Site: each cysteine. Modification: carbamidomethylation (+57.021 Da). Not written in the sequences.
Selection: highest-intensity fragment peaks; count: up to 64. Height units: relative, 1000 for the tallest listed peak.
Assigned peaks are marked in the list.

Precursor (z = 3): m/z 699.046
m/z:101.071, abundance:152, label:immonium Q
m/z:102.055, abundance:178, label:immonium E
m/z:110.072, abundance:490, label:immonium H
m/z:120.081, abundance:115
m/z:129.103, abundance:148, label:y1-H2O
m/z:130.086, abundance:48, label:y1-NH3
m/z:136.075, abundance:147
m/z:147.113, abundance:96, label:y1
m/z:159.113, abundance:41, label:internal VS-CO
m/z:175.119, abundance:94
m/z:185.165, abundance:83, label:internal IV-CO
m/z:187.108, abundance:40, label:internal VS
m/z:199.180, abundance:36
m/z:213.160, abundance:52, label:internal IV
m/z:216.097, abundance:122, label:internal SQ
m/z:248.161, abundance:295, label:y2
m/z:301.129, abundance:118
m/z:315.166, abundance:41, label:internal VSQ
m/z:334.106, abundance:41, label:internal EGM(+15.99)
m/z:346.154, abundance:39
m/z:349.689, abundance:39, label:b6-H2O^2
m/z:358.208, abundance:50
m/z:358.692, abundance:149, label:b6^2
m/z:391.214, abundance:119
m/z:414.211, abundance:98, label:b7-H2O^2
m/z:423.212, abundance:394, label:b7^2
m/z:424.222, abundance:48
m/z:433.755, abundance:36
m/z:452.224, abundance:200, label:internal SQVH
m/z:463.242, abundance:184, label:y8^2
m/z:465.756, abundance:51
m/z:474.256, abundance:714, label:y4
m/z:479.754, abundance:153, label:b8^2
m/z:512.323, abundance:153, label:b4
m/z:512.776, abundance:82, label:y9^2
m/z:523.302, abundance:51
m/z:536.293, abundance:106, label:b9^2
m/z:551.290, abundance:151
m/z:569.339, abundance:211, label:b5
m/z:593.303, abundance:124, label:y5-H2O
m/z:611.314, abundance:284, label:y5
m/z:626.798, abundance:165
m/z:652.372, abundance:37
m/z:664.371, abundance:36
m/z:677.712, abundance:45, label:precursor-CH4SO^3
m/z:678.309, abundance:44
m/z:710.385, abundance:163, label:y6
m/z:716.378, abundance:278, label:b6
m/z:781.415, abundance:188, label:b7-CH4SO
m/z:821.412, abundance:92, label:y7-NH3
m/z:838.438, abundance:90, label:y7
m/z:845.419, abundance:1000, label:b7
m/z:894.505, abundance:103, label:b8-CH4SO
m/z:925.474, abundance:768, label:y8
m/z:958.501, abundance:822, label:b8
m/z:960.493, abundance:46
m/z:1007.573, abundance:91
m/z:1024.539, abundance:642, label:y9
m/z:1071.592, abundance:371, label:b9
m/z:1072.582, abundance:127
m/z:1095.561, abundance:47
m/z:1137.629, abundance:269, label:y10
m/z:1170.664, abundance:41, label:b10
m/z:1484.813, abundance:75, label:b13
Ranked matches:
1. RLLEGM(+15.99)ELIVSQVHPETK, near certain, 99%
Elemental formula: C91H155N25O29S
Calculated monoisotopic mass: 2094.1143 Da
Backbone bonds with an ion: 13 of 17
Order taken from the database: R1-E4, P15-E16

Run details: Material from Homo sapiens was analysed. Label-free proteomic comparison of the two craniopharyngioma subtypes, adamantinomatous (ACP) and papillary (PCP), using frozen tumor tissue. Six ACP and six PCP tumors were each analysed by single-run LC-MS/MS to find subtype-associated protein changes. Sample conditions: material: tumor tissue; clinical group: adamantinomatous craniopharyngioma. Proteolysis was carried out with trypsin. MS/MS on Q Exactive Plus, fragmentation by HCD.